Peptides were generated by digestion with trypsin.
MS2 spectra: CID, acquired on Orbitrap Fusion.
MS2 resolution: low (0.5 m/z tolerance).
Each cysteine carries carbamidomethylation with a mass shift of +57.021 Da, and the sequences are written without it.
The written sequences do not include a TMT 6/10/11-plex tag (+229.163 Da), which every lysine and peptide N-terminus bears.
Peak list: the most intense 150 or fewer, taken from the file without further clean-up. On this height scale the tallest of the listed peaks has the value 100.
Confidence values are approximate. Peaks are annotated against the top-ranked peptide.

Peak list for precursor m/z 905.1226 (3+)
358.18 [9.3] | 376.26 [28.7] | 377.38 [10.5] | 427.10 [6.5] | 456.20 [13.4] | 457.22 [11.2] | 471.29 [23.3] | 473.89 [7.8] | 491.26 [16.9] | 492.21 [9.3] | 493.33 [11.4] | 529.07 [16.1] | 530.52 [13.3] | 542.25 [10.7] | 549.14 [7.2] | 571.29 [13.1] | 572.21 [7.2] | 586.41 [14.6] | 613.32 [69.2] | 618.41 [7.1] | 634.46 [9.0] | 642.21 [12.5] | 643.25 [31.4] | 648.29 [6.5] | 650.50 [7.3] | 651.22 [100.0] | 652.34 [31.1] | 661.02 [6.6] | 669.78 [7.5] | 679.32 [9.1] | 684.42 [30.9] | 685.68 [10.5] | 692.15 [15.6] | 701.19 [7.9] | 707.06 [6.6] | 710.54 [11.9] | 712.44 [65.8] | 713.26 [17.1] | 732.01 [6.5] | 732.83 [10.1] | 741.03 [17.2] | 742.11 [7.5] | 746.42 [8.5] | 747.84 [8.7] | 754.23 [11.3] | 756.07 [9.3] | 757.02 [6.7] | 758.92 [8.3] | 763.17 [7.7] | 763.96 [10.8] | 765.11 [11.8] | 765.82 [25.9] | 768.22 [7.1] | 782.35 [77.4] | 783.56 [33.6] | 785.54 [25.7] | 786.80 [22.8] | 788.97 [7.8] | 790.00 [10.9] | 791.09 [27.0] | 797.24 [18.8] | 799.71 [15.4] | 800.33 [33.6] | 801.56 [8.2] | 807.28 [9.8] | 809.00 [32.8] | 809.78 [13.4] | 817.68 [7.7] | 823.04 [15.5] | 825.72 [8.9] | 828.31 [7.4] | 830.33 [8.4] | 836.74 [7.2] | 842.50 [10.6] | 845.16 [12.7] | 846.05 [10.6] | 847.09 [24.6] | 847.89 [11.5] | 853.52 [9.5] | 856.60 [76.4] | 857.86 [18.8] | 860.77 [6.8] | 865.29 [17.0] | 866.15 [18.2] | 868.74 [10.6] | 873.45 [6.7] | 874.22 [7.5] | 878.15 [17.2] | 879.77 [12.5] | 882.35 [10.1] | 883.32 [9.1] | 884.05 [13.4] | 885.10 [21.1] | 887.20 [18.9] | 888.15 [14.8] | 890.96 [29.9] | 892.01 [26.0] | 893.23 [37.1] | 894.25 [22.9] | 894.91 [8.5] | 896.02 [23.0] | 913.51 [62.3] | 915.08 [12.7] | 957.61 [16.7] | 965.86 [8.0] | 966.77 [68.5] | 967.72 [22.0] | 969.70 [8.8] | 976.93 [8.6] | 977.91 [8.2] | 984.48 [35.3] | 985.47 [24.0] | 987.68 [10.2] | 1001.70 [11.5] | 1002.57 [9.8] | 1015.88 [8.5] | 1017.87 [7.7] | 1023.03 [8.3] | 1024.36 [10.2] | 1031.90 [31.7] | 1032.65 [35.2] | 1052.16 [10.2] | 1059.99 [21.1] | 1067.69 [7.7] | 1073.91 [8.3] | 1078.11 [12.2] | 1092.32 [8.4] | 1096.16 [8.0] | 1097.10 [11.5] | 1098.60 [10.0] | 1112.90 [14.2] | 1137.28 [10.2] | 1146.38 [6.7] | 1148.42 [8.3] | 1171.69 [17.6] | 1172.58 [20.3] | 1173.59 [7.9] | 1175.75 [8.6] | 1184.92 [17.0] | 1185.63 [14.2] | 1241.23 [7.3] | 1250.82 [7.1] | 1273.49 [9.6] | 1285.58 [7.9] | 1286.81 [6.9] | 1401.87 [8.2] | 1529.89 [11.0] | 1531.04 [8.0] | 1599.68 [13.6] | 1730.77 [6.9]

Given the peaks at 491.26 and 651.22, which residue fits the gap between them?
Spacing 159.96 -> cysteine (C) with carbamidomethylation, residue mass 160.03.

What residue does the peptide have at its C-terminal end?
Lysine, written K.

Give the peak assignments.
376.26 y1; 491.26 y2; 651.22 y3; 782.35 y4; 913.51 y5; 984.48 y6; 828.31 y12^2; 571.29 b3; 684.42 b4; 785.54 b5; 1171.69 b9; 1285.58 b10; 643.25 b10^2; 809.00 b13^2; 966.77 b16^2; 1031.90 b17^2; 957.61 b16-18^2; 856.60 b14-18^2 or y13^2; 377.38 y1 M+1; 652.34 y3 M+1; 985.47 y6 M+1

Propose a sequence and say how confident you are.
  IIDLTDTGLNDESLAMMCDK (99%)

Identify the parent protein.
Uncharacterized protein (PAPYR_3595, A0ABQ8UP40), residues 59 to 78.

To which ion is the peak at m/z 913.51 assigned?
The signal at m/z 913.51 corresponds to y5, namely the last 5 residues (MMCDK), charge 1+.